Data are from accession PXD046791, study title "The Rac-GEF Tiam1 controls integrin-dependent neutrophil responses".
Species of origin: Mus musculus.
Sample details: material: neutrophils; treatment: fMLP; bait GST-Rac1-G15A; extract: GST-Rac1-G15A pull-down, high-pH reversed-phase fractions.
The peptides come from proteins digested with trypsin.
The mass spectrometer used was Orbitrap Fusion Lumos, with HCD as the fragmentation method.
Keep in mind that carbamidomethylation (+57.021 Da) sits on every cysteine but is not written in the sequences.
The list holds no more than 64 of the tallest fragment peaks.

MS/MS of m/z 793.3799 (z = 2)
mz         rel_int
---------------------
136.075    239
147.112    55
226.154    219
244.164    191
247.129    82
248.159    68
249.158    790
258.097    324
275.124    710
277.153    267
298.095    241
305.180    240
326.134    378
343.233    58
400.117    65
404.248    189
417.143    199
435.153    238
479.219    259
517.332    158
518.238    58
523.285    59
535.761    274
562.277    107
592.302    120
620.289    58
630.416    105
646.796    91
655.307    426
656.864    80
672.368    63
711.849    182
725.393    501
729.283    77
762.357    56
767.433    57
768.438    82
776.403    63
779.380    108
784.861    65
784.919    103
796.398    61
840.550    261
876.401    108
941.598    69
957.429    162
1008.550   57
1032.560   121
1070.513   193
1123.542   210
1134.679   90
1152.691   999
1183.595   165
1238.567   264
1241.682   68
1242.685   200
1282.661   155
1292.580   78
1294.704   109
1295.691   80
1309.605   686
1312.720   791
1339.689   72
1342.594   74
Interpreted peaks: -
Shortlist: unknown
Measured neutral mass: 1584.745 Da